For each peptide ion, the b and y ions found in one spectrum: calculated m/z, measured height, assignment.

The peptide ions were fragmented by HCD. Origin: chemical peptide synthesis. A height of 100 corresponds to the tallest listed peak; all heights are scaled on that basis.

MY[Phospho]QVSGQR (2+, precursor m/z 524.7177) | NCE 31
* 175.119,24 (y1)
* 303.178,6 (y2)
* 360.199,30 (y3)
* 375.077,67 (b2)
* 447.231,100 (y4)
* 503.136,60 (b3)
* 546.299,68 (y5)
* 602.204,8 (b4)
* 674.358,91 (y6)
* 917.388,61 (y7)

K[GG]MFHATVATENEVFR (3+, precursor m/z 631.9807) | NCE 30
* 175.119,22 (y1)
* 322.187,28 (y2)
* 329.660,17 (b4++)
* 365.179,24 (b5++)
* 415.703,59 (b6++)
* 421.256,45 (y3)
* 447.719,10 (y7++)
* 465.237,18 (b7++)
* 500.755,17 (b8++)
* 521.254,6 (b3)
* 550.298,35 (y4)
* 551.279,18 (b9++)
* 658.313,16 (b4)
* 664.341,94 (y5)
* 687.344,8 (y12++)
* 729.350,16 (b5)
* 793.384,70 (y6)
* 830.398,30 (b6)
* 894.432,100 (y7)
* 929.466,29 (b7)
* 965.469,91 (y8)
* 1000.503,34 (b8)
* 1064.537,19 (y9)
* 1101.551,10 (b9)
* 1165.585,12 (y10)

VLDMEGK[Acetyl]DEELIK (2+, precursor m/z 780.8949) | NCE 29
* 147.113,28 (y1)
* 213.160,50 (b2)
* 260.197,18 (y2)
* 328.187,98 (b3)
* 373.281,14 (y3)
* 459.227,6 (b4)
* 502.324,12 (y4)
* 551.785,3 (y9++)
* 588.270,7 (b5)
* 617.305,8 (y10++)
* 631.366,16 (y5)
* 674.819,1 (y11++)
* 731.361,5 (y12++)
* 746.393,32 (y6)
* 815.397,4 (b7)
* 916.499,15 (y7)
* 930.424,1 (b8)
* 973.520,100 (y8)
* 1102.563,56 (y9)
* 1188.509,3 (b10)
* 1233.603,28 (y10)
* 1348.630,73 (y11)
* 1461.714,5 (y12)

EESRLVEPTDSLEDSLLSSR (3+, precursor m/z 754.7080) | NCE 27
* 175.119,5 (y1)
* 259.092,3 (b2)
* 262.151,11 (y2)
* 349.183,47 (y3)
* 422.214,3 (b7++)
* 453.730,2 (y8++)
* 462.267,51 (y4)
* 470.740,3 (b8++)
* 502.226,2 (b4)
* 510.272,3 (y9++)
* 521.264,5 (b9++)
* 575.351,20 (y5)
* 578.778,8 (b10++)
* 615.310,6 (b5)
* 622.294,30 (b11++)
* 662.383,32 (y6)
* 678.836,8 (b12++)
* 710.352,31 (y13++)
* 714.378,33 (b6)
* 743.357,12 (b13++)
* 774.873,2 (y14++)
* 777.410,71 (y7)
* 800.870,3 (b14++)
* 843.421,80 (b7)
* 900.929,3 (b16++)
* 906.453,100 (y8)
* 957.471,3 (b17++)
* 1002.516,4 (y18++)
* 1019.537,16 (y9)
* 1041.521,8 (b9)
* 1106.569,12 (y10)
* 1156.548,10 (b10)
* 1221.596,12 (y11)
* 1243.580,14 (b11)
* 1322.643,3 (y12)
* 1356.664,5 (b12)
* 1419.696,3 (y13)

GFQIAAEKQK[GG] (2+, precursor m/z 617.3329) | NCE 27
* 205.097,18 (b2)
* 261.156,17 (y1)
* 333.156,61 (b3)
* 389.214,10 (y2)
* 446.240,16 (b4)
* 515.288,8 (y8++)
* 517.309,18 (y3)
* 588.314,7 (b6)
* 588.822,7 (y9++)
* 646.352,24 (y4)
* 717.389,60 (y5)
* 788.426,100 (y6)
* 901.510,46 (y7)
* 973.510,11 (b9)
* 1029.569,4 (y8)

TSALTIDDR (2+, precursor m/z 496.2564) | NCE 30
* 175.119,21 (y1)
* 189.087,25 (b2)
* 260.124,31 (b3)
* 290.146,42 (y2)
* 366.698,5 (y6++)
* 373.208,5 (b4)
* 405.173,21 (y3)
* 474.256,3 (b5)
* 518.257,30 (y4)
* 619.305,100 (y5)
* 732.389,52 (y6)
* 803.426,61 (y7)
* 890.458,12 (y8)

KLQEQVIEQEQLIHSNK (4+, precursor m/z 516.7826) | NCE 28
* 147.113,9 (y1)
* 242.186,5 (b2)
* 261.156,6 (y2)
* 299.669,1 (y5++)
* 314.177,17 (b5++)
* 348.188,23 (y3)
* 356.211,4 (y6++)
* 363.711,8 (b6++)
* 370.245,9 (b3)
* 409.211,2 (y10+++)
* 420.253,6 (b7++)
* 446.905,9 (y11+++)
* 484.762,13 (y8++)
* 485.247,49 (y4)
* 499.287,16 (b4)
* 548.791,32 (y9++)
* 598.331,24 (y5)
* 608.315,2 (y15+++)
* 613.312,85 (y10++)
* 627.346,65 (b5)
* 669.854,65 (y11++)
* 711.415,14 (y6)
* 719.388,11 (y12++)
* 726.414,100 (b6)
* 839.473,18 (y7)
* 968.516,15 (y8)
* 1096.575,6 (y9)
* 1225.617,2 (y10)

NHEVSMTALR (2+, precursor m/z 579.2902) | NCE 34
* 175.119,24 (y1)
* 252.109,100 (b2)
* 288.203,3 (y2)
* 359.240,5 (y3)
* 381.152,42 (b3)
* 460.288,8 (y4)
* 480.220,10 (b4)
* 522.269,38 (y9++)
* 567.252,2 (b5)
* 591.328,12 (y5)
* 678.360,66 (y6)
* 777.429,82 (y7)
* 906.471,97 (y8)

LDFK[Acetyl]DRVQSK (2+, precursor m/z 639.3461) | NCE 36
* 147.113,52 (y1)
* 229.118,55 (b2)
* 234.145,78 (y2)
* 362.203,13 (y3)
* 376.187,5 (b3)
* 409.214,5 (b6++)
* 451.756,22 (y7++)
* 461.272,11 (y4)
* 525.291,100 (y8++)
* 546.292,6 (b4)
* 582.804,55 (y9++)
* 617.373,49 (y5)
* 732.400,83 (y6)
* 817.420,38 (b6)
* 902.505,80 (y7)
* 916.489,16 (b7)
* 1044.547,26 (b8)
* 1049.574,77 (y8)
* 1131.579,7 (b9)
* 1164.601,56 (y9)

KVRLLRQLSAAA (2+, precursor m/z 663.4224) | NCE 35
* 161.092,95 (y2)
* 228.171,13 (b2)
* 232.129,13 (y3)
* 383.774,100 (b6++)
* 384.272,76 (b3)
* 447.803,37 (b7++)
* 497.356,13 (b4)
* 504.345,16 (b8++)
* 547.861,42 (b9++)
* 549.841,42 (y10++)
* 583.380,58 (b10++)
* 599.375,50 (y11++)
* 618.899,76 (b11++)
* 716.405,26 (y7)
* 766.541,21 (b6)
* 829.489,39 (y8)
* 942.573,92 (y9)